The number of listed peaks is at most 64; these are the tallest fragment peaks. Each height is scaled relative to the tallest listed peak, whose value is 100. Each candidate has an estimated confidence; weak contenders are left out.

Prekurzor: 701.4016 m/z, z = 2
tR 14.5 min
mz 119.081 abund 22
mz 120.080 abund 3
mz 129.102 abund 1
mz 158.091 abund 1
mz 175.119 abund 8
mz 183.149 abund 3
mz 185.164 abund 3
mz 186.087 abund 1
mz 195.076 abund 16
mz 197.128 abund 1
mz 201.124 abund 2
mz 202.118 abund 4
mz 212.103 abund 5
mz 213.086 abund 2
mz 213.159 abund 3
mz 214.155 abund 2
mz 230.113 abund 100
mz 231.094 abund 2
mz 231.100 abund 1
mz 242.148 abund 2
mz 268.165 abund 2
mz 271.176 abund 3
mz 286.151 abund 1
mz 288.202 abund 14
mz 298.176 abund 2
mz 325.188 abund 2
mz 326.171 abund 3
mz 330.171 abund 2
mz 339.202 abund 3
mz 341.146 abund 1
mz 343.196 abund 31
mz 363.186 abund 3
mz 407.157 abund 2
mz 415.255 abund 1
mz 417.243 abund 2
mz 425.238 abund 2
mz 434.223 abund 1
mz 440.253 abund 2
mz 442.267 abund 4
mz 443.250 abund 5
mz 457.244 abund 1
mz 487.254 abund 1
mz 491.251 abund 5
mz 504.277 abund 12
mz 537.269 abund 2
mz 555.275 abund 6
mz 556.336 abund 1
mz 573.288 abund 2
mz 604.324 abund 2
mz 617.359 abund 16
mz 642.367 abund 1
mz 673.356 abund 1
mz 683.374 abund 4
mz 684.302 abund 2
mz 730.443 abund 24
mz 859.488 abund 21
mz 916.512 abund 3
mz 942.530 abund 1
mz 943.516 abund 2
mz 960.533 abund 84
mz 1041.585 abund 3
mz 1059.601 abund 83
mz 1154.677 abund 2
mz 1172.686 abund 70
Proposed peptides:
1) TQIVTEIISEIR (99%)
Mods: none
Chemical formula: C61H108N16O21
Error: +0.8 ppm
Share of listed intensity explained: 83%
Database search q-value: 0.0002
Measured neutral mass: 1400.789 Da
Order not shown by the fragments: T1-Q2
Ion assignments: 158.091 = y1-NH3 | 175.119 = y1 | 185.164 = internal IV-CO | 201.124 = internal VT | 202.118 = a2 | 212.103 = b2-H2O | 213.086 = b2-NH3 | 213.159 = internal IV | 214.155 = internal QI-CO | 230.113 = b2 | 242.148 = internal QI | 271.176 = y2-NH3 | 288.202 = y2 | 325.188 = b3-H2O | 326.171 = b3-NH3 | 343.196 = b3 | 417.243 = y3 | 425.238 = b4-NH3 | 442.267 = b4 | 443.250 = internal IVTE | 487.254 = y4-NH3 | 504.277 = y4 | 617.359 = y5 | 642.367 = y11-NH3^2 | 730.443 = y6 | 859.488 = y7 | 942.530 = y8-H2O | 960.533 = y8 | 1041.585 = y9-H2O | 1059.601 = y9 | 1154.677 = y10-H2O | 1172.686 = y10

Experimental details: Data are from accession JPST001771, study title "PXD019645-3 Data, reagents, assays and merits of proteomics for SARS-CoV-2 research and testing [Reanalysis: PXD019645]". Conditions of this sample: material: cells. The protease here was trypsin. Acquisition was done on Orbitrap Fusion Lumos.